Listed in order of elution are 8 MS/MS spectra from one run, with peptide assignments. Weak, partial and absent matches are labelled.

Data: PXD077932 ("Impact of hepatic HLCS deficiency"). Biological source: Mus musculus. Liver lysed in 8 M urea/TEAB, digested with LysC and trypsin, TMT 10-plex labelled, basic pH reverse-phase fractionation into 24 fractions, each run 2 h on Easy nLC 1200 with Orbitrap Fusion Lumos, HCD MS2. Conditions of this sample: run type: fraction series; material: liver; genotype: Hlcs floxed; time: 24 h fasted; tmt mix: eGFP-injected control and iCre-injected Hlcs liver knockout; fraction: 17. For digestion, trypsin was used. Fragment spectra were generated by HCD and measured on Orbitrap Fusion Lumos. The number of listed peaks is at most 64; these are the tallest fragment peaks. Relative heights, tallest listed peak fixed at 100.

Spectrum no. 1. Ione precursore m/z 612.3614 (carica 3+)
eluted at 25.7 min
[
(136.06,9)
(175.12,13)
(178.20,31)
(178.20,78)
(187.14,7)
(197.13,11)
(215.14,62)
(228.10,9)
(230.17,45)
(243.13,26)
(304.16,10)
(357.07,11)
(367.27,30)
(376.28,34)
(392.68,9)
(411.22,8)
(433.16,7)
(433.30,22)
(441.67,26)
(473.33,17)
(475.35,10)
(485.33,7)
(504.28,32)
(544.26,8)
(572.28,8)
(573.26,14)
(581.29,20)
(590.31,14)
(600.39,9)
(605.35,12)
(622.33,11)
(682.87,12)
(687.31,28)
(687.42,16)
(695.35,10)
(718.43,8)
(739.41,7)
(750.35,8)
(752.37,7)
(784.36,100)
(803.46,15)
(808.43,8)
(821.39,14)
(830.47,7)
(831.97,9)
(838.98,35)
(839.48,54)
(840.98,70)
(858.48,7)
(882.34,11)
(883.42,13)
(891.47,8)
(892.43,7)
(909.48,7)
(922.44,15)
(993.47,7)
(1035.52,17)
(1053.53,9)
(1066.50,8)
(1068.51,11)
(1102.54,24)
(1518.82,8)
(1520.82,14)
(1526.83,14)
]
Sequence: LK(+229.16)EEEEDK(+229.16)K(+229.16) (0.65)
Interpreted peaks: 376.28 -> y(1) | 367.27 -> y(2)++ | 682.87 -> y(7)++ | 600.39 -> b(3) | 858.48 -> b(5) | 1102.54 -> b(7) | 230.17 -> cleaved tag

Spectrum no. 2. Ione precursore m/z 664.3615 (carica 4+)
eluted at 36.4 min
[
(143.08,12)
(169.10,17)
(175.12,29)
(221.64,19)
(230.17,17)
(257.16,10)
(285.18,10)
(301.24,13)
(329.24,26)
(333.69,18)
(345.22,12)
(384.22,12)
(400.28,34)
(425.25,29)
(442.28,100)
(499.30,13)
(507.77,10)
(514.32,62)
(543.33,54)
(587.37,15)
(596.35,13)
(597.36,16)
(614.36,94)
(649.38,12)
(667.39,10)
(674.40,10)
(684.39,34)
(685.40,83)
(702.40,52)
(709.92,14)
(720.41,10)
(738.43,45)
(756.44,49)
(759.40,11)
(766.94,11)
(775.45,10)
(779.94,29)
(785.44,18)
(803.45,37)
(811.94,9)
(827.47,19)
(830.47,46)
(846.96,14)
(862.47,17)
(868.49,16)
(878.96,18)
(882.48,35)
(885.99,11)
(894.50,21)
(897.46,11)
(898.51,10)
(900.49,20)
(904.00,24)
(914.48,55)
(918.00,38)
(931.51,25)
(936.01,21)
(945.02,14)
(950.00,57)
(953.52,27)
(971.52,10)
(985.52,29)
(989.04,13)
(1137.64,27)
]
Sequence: (+229.16)-VANTSTQTM(+15.99)GPR(+28.03)PAAAAAAATPAVR (0.85)
Modifications: a TMT 6/10/11-plex tag on the N-terminus, oxidation on M9 and dimethylation on R12 | Formula: C109[13C]4H193N34[15N]O36S
Interpreted peaks: 175.12 -> y(1) | 345.22 -> y(3) | 442.28 -> y(4) | 221.64 -> y(4)++ | 543.33 -> y(5) | 614.36 -> y(6) | 685.40 -> y(7) | 756.44 -> y(8) | 827.47 -> y(9) | 898.51 -> y(10) | 1137.64 -> y(13) | 709.92 -> y(15)++ | 738.43 -> y(16)++ | 811.94 -> y(17)++ | 862.47 -> y(18)++ | 329.24 -> b(1) | 400.28 -> b(2) | 514.32 -> b(3) | 702.40 -> b(5) | 803.45 -> b(6) | 931.51 -> b(7) | 759.40 -> b(12)++ | 878.96 -> b(15)++ | 914.48 -> b(16)++ | 950.00 -> b(17)++ | 985.52 -> b(18)++ | 257.16 -> y(2)-NH3 | 425.25 -> y(4)-NH3 | 596.35 -> y(6)-H2O | 667.39 -> y(7)-H2O | 779.94 -> y(17)-CH4SO++ | 830.47 -> y(18)-CH4SO++ | 597.36 -> b(4)-H2O | 684.39 -> b(5)-H2O | 785.44 -> b(6)-H2O | 301.24 -> a(1) | 674.40 -> a(5) | 775.45 -> a(6) | 143.08 -> int AA | 169.10 -> int PA | 230.17 -> cleaved tag

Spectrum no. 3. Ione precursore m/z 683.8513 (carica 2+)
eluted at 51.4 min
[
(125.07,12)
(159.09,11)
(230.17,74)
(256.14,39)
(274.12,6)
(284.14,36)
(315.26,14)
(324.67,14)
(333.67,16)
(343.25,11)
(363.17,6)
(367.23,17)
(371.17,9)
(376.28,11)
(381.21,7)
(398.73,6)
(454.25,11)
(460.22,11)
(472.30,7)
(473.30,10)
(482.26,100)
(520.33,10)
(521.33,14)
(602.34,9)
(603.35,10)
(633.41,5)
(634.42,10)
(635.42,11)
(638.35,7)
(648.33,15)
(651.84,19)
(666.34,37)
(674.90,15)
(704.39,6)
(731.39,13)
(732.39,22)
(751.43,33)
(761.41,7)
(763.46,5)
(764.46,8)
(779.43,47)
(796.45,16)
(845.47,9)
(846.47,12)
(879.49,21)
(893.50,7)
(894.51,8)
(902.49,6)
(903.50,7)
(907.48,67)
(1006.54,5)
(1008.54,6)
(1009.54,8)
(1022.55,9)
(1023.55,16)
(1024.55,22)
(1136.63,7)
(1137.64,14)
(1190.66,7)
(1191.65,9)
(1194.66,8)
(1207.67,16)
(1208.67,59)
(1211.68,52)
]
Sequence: (+229.16)-HDPSLQPWSA (0.99)
Modifications: a TMT 6/10/11-plex tag on the N-terminus | Formula: C59[13C]4H92N15[15N]O18
Interpreted peaks: 363.17 -> y(3) | 460.22 -> y(4) | 367.23 -> b(1) | 482.26 -> b(2) | 666.34 -> b(4) | 779.43 -> b(5) | 907.48 -> b(6) | 454.25 -> b(6)++ | 648.33 -> b(4)-H2O | 761.41 -> b(5)-H2O | 381.21 -> b(5)-H2O++ | 638.35 -> a(4) | 751.43 -> a(5) | 879.49 -> a(6) | 371.17 -> int PWS | 159.09 -> immonium W | 230.17 -> cleaved tag

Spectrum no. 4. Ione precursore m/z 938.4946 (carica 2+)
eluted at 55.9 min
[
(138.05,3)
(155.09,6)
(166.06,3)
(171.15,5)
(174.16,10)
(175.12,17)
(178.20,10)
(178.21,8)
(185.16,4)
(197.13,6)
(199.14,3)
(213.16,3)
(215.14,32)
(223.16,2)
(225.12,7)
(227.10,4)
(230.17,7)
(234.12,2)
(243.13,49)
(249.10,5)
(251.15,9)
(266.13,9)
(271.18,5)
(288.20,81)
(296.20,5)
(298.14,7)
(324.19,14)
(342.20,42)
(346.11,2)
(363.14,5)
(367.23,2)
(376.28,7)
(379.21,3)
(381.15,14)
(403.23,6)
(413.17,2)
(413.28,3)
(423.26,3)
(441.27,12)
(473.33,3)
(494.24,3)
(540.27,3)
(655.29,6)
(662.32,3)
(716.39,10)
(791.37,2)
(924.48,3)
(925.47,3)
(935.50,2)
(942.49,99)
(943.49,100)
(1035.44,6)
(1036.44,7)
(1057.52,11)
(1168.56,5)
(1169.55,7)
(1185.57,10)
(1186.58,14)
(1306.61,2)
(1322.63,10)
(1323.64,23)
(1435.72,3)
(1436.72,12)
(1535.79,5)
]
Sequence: EIVVIHQDPEALEDIR (0.99)
Modifications: none | Formula: C82H134N22O28
Interpreted peaks: 175.12 -> y(1) | 288.20 -> y(2) | 403.23 -> y(3) | 716.39 -> y(6) | 942.49 -> y(8) | 1057.52 -> y(9) | 1185.57 -> y(10) | 1322.63 -> y(11) | 1435.72 -> y(12) | 243.13 -> b(2) | 342.20 -> b(3) | 441.27 -> b(4) | 271.18 -> y(2)-NH3 | 924.48 -> y(8)-H2O | 925.47 -> y(8)-NH3 | 1168.56 -> y(10)-NH3 | 225.12 -> b(2)-H2O | 324.19 -> b(3)-H2O | 423.26 -> b(4)-H2O | 215.14 -> a(2) | 413.28 -> a(4) | 171.15 -> int VV-CO | 185.16 -> int IV-CO | 199.14 -> int VV | 213.16 -> int IV | 223.16 -> int IH-CO | 227.10 -> int PE | 251.15 -> int IH | 266.13 -> int HQ | 298.14 -> int PEA | 379.21 -> int IHQ | 381.15 -> int HQD | 413.17 -> int DPEA | 494.24 -> int IHQD | 540.27 -> int PEALE | 655.29 -> int PEALED | 943.49 -> y(8) iso1 | 1169.55 -> y(10)-NH3 iso1 | 1186.58 -> y(10) iso1

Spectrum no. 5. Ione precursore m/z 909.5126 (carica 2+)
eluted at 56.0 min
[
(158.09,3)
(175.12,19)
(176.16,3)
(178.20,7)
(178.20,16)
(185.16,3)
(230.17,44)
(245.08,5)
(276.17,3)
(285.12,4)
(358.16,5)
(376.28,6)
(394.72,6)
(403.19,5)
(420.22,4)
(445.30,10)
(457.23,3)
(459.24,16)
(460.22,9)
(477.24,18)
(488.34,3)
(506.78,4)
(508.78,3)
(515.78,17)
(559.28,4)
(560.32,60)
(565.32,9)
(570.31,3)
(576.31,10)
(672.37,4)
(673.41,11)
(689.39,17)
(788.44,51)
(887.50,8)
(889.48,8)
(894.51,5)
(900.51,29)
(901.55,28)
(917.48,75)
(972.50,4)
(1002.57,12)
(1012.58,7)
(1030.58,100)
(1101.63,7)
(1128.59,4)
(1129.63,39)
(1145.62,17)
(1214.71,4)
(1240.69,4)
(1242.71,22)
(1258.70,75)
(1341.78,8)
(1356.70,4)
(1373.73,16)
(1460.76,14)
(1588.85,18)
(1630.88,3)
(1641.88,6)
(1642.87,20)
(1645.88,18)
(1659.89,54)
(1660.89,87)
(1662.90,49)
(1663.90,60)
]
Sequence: (+229.16)-KSDIDEIVLVGGSTR (0.80); or K(+229.16)SDIDEIVLVGGSTR (0.20)
Localization is not certain.
Interpreted peaks (top candidate): 175.12 -> y(1) | 276.17 -> y(2) | 420.22 -> y(4) | 477.24 -> y(5) | 576.31 -> y(6) | 689.39 -> y(7) | 901.55 -> y(9) | 1030.58 -> y(10) | 1145.62 -> y(11) | 1258.70 -> y(12) | 1373.73 -> y(13) | 1460.76 -> y(14) | 445.30 -> b(2) | 560.32 -> b(3) | 673.41 -> b(4) | 788.44 -> b(5) | 917.48 -> b(6) | 515.78 -> b(7)++ | 1129.63 -> b(8) | 565.32 -> b(8)++ | 1242.71 -> b(9) | 1341.78 -> b(10) | 158.09 -> y(1)-NH3 | 403.19 -> y(4)-NH3 | 460.22 -> y(5)-NH3 | 559.28 -> y(6)-NH3 | 672.37 -> y(7)-NH3 | 1012.58 -> y(10)-H2O | 1128.59 -> y(11)-NH3 | 1240.69 -> y(12)-H2O | 1356.70 -> y(13)-NH3 | 506.78 -> b(7)-H2O++ | 889.48 -> a(6) | 1101.63 -> a(8) | 1214.71 -> a(9) | 900.51 -> precursor-H2O++ | 245.08 -> int DE | 358.16 -> int IDE | 457.23 -> int DEIV | 230.17 -> cleaved tag

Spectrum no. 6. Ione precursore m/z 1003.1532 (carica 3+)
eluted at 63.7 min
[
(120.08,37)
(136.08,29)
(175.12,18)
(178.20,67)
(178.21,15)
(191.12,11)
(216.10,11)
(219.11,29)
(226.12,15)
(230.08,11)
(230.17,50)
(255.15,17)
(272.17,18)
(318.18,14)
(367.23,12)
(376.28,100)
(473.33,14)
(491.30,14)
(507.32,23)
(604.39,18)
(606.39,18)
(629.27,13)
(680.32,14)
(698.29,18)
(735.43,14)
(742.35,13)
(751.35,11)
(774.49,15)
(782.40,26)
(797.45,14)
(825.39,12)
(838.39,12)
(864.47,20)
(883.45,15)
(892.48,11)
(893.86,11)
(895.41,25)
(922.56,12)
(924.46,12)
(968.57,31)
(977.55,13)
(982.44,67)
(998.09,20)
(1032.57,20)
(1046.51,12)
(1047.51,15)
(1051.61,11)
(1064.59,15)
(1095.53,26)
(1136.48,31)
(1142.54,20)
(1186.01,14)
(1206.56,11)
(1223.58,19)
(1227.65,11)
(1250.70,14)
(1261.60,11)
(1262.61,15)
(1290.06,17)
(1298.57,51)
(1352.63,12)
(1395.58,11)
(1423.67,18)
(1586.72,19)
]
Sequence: (+229.16)-HSVNN(+0.98)TYSQFQDEYSLEEVMK(+229.16) (0.60); or (+229.16)-HSVN(+0.98)NTYSQFQDEYSLEEVMK(+229.16) (0.40)
Localization is not certain.
Interpreted peaks (top candidate): 376.28 -> y(1) | 507.32 -> y(2) | 606.39 -> y(3) | 735.43 -> y(4) | 864.47 -> y(5) | 977.55 -> y(6) | 1064.59 -> y(7) | 1227.65 -> y(8) | 367.23 -> b(1) | 782.40 -> b(5) | 883.45 -> b(6) | 1046.51 -> b(7) | 1261.60 -> b(9) | 120.08 -> immonium F | 136.08 -> immonium Y | 230.17 -> cleaved tag | 1047.51 -> b(7) iso1 | 1262.61 -> b(9) iso1

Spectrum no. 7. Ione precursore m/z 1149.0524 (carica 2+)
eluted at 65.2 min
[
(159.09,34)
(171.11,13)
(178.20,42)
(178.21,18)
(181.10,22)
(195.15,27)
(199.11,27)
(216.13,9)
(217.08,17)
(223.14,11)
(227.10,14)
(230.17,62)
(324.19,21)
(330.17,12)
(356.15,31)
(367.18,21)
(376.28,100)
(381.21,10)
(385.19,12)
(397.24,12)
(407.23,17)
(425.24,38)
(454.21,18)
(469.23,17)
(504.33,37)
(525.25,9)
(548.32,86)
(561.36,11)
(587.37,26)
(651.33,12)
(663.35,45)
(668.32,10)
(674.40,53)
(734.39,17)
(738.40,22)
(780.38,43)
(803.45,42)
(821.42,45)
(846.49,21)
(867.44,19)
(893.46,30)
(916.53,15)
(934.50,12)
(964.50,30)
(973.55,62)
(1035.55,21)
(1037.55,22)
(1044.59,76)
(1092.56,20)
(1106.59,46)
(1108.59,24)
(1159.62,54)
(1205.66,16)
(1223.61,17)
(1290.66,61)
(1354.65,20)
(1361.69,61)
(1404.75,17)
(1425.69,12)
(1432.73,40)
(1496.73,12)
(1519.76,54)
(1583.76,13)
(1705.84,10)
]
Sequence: TDLPTWSAAMDAGLESM(+15.99)QK(+229.16) (0.99)
Modifications: oxidation on M17 and a TMT 6/10/11-plex tag on K19 | Formula: C95[13C]4H158N23[15N]O34S2
Interpreted peaks: 376.28 -> y(1) | 504.33 -> y(2) | 738.40 -> y(4) | 867.44 -> y(5) | 1037.55 -> y(7) | 1108.59 -> y(8) | 1223.61 -> y(9) | 1354.65 -> y(10) | 1425.69 -> y(11) | 1496.73 -> y(12) | 1583.76 -> y(13) | 217.08 -> b(2) | 330.17 -> b(3) | 587.37 -> y(3)-CH4SO | 674.40 -> y(4)-CH4SO | 803.45 -> y(5)-CH4SO | 916.53 -> y(6)-CH4SO | 973.55 -> y(7)-CH4SO | 1044.59 -> y(8)-CH4SO | 1159.62 -> y(9)-CH4SO | 1290.66 -> y(10)-CH4SO | 1361.69 -> y(11)-CH4SO | 1432.73 -> y(12)-CH4SO | 1519.76 -> y(13)-CH4SO | 1705.84 -> y(14)-CH4SO | 159.09 -> immonium W | 230.17 -> cleaved tag

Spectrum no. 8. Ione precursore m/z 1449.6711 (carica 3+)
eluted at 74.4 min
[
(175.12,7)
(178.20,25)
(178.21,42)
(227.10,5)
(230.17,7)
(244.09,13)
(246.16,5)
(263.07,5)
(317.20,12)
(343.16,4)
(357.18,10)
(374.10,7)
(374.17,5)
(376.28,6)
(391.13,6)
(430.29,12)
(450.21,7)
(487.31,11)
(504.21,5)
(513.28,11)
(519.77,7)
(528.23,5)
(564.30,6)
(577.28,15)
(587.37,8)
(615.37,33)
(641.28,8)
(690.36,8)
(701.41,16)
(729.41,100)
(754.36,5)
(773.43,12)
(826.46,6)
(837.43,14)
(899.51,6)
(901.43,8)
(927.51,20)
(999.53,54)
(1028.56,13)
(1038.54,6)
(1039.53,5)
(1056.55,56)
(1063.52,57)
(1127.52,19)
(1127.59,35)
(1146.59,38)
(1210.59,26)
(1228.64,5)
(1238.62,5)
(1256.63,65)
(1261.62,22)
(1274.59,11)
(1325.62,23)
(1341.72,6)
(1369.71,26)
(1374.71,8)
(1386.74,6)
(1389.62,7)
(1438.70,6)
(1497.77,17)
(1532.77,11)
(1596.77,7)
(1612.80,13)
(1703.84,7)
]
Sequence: (+229.16)-SLGQNPTEAELQDM(+15.99)INEVDADGNGTIDFPEFLTMM(+31.99)AR (0.50); or (+229.16)-SLGQNPTEAELQDM(+15.99)INEVDADGNGTIDFPEFLTM(+31.99)MAR (0.35)
Localization is not certain.
Interpreted peaks (top candidate): 175.12 -> y(1) | 246.16 -> y(2) | 641.28 -> y(5) | 754.36 -> y(6) | 901.43 -> y(7) | 1127.52 -> y(9) | 1274.59 -> y(10) | 1389.62 -> y(11) | 317.20 -> b(1) | 430.29 -> b(2) | 487.31 -> b(3) | 615.37 -> b(4) | 729.41 -> b(5) | 826.46 -> b(6) | 927.51 -> b(7) | 1056.55 -> b(8) | 1127.59 -> b(9) | 1256.63 -> b(10) | 1369.71 -> b(11) | 1497.77 -> b(12) | 1612.80 -> b(13) | 1038.54 -> b(8)-H2O | 1039.53 -> b(8)-NH3 | 1238.62 -> b(10)-H2O | 587.37 -> a(4) | 701.41 -> a(5) | 899.51 -> a(7) | 1028.56 -> a(8) | 1228.64 -> a(10) | 1341.72 -> a(11) | 227.10 -> int PE | 244.09 -> int QD | 263.07 -> int DM(+15.99) | 343.16 -> int NEV | 357.18 -> int LQD | 374.17 -> int FPE | 391.13 -> int QDM(+15.99) | 504.21 -> int LQDM(+15.99) | 528.23 -> int PTEAE | 230.17 -> cleaved tag